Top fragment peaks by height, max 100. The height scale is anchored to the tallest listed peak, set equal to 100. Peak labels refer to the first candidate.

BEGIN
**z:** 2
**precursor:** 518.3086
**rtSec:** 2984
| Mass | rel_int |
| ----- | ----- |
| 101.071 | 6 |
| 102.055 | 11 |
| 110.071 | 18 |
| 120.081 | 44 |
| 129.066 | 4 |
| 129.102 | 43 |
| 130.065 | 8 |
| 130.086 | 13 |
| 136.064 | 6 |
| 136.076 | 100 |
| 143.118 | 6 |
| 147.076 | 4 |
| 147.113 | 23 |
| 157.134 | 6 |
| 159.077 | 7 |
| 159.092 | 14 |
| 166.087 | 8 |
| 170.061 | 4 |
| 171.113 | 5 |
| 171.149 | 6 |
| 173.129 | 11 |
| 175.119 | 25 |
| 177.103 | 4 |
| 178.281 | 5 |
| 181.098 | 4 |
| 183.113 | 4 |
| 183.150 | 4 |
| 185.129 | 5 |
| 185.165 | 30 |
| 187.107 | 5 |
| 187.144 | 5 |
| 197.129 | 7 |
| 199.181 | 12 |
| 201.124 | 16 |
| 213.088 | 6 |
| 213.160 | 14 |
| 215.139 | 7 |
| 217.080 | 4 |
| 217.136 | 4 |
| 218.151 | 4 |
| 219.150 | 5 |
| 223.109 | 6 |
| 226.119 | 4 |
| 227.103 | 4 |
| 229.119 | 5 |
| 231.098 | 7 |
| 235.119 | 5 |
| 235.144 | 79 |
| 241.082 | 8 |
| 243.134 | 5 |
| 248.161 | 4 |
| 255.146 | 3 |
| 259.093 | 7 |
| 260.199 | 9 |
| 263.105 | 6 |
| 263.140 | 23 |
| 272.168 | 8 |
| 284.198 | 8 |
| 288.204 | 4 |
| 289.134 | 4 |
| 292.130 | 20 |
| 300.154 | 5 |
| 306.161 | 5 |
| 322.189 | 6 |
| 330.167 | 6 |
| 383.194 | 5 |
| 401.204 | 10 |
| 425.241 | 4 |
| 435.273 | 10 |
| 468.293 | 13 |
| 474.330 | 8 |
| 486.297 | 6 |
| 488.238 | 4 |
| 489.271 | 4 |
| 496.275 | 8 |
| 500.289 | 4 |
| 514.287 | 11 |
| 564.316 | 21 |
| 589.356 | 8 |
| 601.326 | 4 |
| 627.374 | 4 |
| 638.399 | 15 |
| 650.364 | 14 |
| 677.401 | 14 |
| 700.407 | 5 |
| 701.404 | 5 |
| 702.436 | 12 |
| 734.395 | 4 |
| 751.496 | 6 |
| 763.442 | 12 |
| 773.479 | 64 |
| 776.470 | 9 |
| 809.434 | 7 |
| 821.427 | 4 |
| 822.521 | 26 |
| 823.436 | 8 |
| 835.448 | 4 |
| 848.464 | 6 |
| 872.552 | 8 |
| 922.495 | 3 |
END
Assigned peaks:
136.076 immonium Y
235.144 a2
773.479 y7
129.102 y1-H2O
263.140 b2
147.113 y1
130.086 y1-NH3
702.436 y6
401.204 ALN(deam)T internal
260.199 y2
284.198 VAL internal
474.330 y4
872.552 y8
589.356 y5
330.167 LN(deam)T internal
300.154 ALN(deam) internal
Best hit: YVALN(deam)TLLK
Confidence: high, 99%
Could also be: nothing close
PTMs: deamidation on N5
Elemental formula: C49H82N10O14
Theoretical neutral mass: 1034.6012 Da
Mass error: +1.4 ppm
Explained intensity: 38%
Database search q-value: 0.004
Stretches of unproven order: T6-L7

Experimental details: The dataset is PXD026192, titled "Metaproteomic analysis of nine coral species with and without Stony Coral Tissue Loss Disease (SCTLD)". Metaproteomic survey of the coral holobiont in nine reef-building coral species sampled as apparently healthy colonies or colonies with Stony Coral Tissue Loss Disease (SCTLD), to find molecular traits of disease progression shared across species. The runs here cover six species. The sample: organism: Pseudodiploria clivosa; material: coral nubbin (tissue with skeleton). Digest: trypsin. Mass spectrometer: Orbitrap Fusion Lumos.